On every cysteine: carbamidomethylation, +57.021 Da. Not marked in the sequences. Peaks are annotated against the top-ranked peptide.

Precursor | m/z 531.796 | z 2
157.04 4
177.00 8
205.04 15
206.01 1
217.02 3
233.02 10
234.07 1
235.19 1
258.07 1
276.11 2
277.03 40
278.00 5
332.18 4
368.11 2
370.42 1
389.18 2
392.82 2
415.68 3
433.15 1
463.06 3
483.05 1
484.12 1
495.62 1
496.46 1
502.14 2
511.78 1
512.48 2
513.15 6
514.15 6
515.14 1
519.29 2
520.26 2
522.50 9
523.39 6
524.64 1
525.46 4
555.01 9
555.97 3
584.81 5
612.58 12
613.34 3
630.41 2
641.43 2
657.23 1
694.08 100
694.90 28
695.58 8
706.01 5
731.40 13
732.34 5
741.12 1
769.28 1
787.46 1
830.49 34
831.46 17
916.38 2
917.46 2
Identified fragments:
- y3+ +LEK, 389.18
- y5+ +QL, 630.41
- y6+ +T, 731.40
- y7+ +V, 830.49
- y7++, 415.68
- b2+ +TM, 233.02
- b3+ +V, 332.18
- b8+, 916.38
- a2+, 205.04
- p-H2O++, 522.50
- y6+ isotope, 732.34
- y7+ isotope, 831.46
Putative peptide: TMVTQLLEK (99%)
Modifications: none; Formula: C46H83N11O15S; Bond coverage: 5 of 8; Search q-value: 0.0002; Protein match: Mitochondrial ribosomal protein L17 (MRPL17, A0ABF7PHF5); Position in protein: 27-35; Observed mass: 1061.577 Da; Order taken from the database: T1-M2, Q5-L6, L7-E8

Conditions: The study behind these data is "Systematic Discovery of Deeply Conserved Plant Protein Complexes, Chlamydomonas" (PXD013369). organism=Chlamydomonas reinhardtii. Experimental condition: run type: fraction series; strain: UTEX 2337 (cell wall-less); material: whole cells; extract: nuclear extract (CelLytic PN kit); method: size exclusion fractionation (BioSep-SEC-s4000), Orbitrap Fusion; fraction: 14. Proteolysis: trypsin. Fragment m/z values are accurate only to about 0.5.